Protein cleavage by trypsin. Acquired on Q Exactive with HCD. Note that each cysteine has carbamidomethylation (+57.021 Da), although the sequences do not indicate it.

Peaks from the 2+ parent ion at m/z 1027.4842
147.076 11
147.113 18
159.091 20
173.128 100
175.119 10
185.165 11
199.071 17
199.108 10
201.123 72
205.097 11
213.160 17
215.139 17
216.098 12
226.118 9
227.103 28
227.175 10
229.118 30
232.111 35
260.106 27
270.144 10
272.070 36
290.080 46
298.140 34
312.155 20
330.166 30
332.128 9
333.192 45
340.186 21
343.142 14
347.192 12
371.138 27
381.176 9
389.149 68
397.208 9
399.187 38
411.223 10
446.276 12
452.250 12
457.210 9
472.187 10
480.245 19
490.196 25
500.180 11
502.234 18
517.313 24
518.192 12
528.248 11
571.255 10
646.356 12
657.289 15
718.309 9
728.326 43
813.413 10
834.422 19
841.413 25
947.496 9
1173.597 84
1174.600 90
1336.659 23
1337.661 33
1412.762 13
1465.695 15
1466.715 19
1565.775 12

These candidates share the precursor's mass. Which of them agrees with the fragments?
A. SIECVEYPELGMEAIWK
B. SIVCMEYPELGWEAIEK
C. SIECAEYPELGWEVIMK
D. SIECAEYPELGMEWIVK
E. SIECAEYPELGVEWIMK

Answer: A
Count the b and y ions that match: 14 for A, 2 for B, 4 for C, 4 for D and 4 for E.

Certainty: 0.99
Peak labels: 147.11 (y1), 159.09 (imm W), 173.13 (a2), 201.12 (b2), 312.16 (b3-H2O), 330.17 (b3), 332.13 (int(MEA)), 333.19 (y2), 340.19 (int(PEL)), 371.14 (int(ECV-H2O)), 389.15 (int(ECV)), 397.21 (int(PELG)), 446.28 (y3), 472.19 (b4-H2O), 490.20 (b4), 502.23 (int(IECV)), 517.31 (y4), 518.19 (int(ECVE)), 528.25 (int(PELGM)), 571.26 (b5-H2O), 646.36 (y5), 657.29 (int(PELGME)), 718.31 (b6), 834.42 (y7), 947.50 (y8), 1173.60 (y10), 1174.60 (y10+i), 1336.66 (y11), 1337.66 (y11+i), 1465.70 (y12)